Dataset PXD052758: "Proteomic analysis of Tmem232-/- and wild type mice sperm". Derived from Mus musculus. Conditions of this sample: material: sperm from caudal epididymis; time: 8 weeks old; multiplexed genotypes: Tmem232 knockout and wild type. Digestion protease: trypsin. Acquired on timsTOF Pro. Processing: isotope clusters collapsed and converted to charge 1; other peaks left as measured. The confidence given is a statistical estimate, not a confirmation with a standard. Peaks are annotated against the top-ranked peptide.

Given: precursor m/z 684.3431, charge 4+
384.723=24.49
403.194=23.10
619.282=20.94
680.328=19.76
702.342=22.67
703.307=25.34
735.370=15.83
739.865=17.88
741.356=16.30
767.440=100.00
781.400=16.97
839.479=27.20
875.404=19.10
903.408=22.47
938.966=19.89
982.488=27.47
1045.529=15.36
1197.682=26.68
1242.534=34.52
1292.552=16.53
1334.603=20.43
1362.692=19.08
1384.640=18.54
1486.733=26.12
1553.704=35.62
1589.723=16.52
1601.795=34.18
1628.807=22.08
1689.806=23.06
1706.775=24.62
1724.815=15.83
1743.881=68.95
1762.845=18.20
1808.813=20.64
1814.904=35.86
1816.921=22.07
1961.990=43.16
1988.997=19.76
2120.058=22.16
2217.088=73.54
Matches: no reliable match